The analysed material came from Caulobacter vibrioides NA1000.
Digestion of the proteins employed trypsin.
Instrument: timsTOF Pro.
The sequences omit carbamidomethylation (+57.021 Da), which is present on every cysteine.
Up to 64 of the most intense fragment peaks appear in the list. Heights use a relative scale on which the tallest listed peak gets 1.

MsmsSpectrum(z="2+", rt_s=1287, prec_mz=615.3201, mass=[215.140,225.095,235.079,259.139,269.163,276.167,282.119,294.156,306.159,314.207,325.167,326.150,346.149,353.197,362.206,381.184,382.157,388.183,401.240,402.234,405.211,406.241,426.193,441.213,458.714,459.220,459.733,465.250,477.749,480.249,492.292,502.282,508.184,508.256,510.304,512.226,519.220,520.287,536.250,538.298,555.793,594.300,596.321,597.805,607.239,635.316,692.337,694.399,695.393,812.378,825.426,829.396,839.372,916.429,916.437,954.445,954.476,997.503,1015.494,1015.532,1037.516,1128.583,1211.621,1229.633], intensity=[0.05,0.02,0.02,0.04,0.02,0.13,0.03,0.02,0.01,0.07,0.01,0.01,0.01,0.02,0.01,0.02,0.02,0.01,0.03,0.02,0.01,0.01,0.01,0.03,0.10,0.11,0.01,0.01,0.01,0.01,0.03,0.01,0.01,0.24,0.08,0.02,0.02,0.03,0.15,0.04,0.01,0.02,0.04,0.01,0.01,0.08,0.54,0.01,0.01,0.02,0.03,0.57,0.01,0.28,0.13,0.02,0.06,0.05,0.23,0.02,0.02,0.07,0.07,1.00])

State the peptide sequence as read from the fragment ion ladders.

Precursor m/z 615.3201, charge 2+, neutral mass 1228.626 Da.

y series, reading in from the C-terminus, initial value water plus a proton (19.018):
y2 276.167: +257.149 = a gap, perhaps E + K, or R + T
y3 405.211: +129.044 = E
y4 536.250: +131.039 = M
y5 635.316: +99.066 = V
y6 692.337: +57.021 = G
y7 829.396: +137.059 = H
y8 916.429: +87.033 = S
y9 1015.494: +99.065 = V
y10 1128.583: +113.089 = L/I
Remainder from the last y ion to MH+: 101.05 = T

The b-ion series, read from the N-terminus, with a start of 1.007 (one proton):
b2 215.140: +214.133 = a gap, perhaps L/I + T
b3 314.207: +99.067 = V
b4 401.240: +87.033 = S
b5 538.298: +137.058 = H
b(n) 825.426: +287.128 = a gap, perhaps M + R, or T + W
b(n) 954.476: +129.050 = E
From the last b ion up to MH+ less water: 257.15 = a gap, perhaps E + K, or R + T

Result: TLVSHGVME(257.149 Da), incomplete where a mass is shown. I and L are not distinguished.

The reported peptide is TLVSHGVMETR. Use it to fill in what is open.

The gap of 257.149 is TR, calculated 257.149.
The whole peptide comes to 1228.623 Da, against 1228.626 measured.

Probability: 0.99
Identified fragments: 215.140 -> b(2) | 259.139 -> y(2)-NH3 | 276.167 -> y(2) | 282.119 -> internal SHG | 294.156 -> internal HGV | 314.207 -> b(3) | 388.183 -> y(3)-NH3 | 401.240 -> b(4) | 405.211 -> y(3) | 458.714 -> y(8)²⁺ | 459.220 -> y(8)²⁺+i | 508.256 -> y(9)²⁺ | 510.304 -> a(5) | 519.220 -> y(4)-NH3 | 520.287 -> b(5)-H2O | 536.250 -> y(4) | 538.298 -> b(5) | 555.793 -> y(10)-H2O²⁺ | 635.316 -> y(5) | 692.337 -> y(6) | 812.378 -> y(7)-NH3 | 825.426 -> b(8) | 829.396 -> y(7) | 916.429 -> y(8) | 954.476 -> b(9) | 1015.494 -> y(9) | 1037.516 -> b(10)-H2O | 1128.583 -> y(10) | 1229.633 -> p